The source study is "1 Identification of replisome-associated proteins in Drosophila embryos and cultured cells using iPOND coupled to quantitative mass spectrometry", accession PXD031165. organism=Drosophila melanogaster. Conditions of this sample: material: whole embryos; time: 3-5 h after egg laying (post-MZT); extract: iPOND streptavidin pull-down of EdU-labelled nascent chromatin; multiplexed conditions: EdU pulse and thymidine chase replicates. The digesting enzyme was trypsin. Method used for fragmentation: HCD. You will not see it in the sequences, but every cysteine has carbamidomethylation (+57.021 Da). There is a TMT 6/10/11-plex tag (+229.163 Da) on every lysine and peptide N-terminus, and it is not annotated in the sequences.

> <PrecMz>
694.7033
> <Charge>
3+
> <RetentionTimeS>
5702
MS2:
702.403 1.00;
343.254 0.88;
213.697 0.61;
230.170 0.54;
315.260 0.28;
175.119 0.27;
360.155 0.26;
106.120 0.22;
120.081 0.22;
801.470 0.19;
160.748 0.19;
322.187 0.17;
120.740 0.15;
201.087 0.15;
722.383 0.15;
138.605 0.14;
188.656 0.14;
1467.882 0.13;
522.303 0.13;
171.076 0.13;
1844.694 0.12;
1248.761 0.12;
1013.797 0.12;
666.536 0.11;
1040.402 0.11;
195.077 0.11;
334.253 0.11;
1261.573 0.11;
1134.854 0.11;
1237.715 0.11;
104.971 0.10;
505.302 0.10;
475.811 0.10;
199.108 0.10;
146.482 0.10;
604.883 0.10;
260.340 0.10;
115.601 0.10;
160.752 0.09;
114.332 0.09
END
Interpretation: IPFDVLETSEAETVFR
Confidence: probable
Modified residues: only the fixed ones | Molecular formula: C92[13C]4H149N20[15N]O30 | Intensity explained: 53% | Bonds covered: 7 of 15 | Source protein: Rho GTPase-activating protein 190 (RhoGAPp190, Q9VX32) | Stretches of unproven order: P2-D4, L6-E10, A11-E12, T13-V14
Peak assignments:
* 120.081 = immonium F
* 175.119 = y(1)
* 201.087 = int EA
* 230.170 = whole tag
* 315.260 = a(1)
* 322.187 = y(2)
* 343.254 = b(1)
* 360.155 = int PFD
* 522.303 = y(4)
* 702.403 = b(4)
* 722.383 = y(6)
* 801.470 = b(5)